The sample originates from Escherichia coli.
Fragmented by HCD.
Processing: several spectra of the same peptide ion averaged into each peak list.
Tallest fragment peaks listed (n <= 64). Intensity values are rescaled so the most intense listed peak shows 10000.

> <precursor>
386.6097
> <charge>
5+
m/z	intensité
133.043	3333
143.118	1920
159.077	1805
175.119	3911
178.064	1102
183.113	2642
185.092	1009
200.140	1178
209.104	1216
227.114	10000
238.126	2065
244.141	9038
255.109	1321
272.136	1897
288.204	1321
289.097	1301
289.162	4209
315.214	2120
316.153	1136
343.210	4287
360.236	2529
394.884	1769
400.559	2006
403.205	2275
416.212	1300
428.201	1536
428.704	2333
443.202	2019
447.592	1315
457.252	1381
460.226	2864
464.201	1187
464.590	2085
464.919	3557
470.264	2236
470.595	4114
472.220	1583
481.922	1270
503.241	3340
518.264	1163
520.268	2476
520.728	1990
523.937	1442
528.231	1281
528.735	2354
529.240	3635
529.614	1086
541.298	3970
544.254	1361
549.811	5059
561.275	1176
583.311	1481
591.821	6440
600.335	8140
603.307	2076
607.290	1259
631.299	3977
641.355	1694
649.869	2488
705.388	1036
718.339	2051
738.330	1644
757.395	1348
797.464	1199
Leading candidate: SRVC[Carbamidomethyl]QVTGKRPVTGNNR (0.99)
Calculated mass: 1928.0123 Da; Bond coverage: 13 of 16; Protein: Large ribosomal subunit protein bL28 (rpmB, P0A7M2); Protein positions: 2-18
Matched peaks: 175.119 (y1) | 289.162 (y2) | 403.205 (y3) | 460.226 (y4) | 561.275 (y5) | 757.395 (y7) | 457.252 (y8²⁺) | 549.811 (y10²⁺) | 600.335 (y11²⁺) | 400.559 (y11³⁺) | 649.869 (y12²⁺) | 529.614 (y14³⁺) | 244.141 (b2) | 343.210 (b3) | 503.241 (b4) | 631.299 (b5) | 316.153 (b5²⁺) | 416.212 (b7²⁺) | 272.136 (y2-NH3) | 443.202 (y4-NH3) | 541.298 (y10-NH3²⁺) | 591.821 (y11-NH3²⁺) | 641.355 (y12-NH3²⁺) | 705.388 (y13-NH3²⁺) | 227.114 (b2-NH3) | 315.214 (a3) | 603.307 (a5) | 159.077 (internal TG) | 289.097 (internal C[Carbamidomethyl]Q) | 133.043 (imm(C(cam)))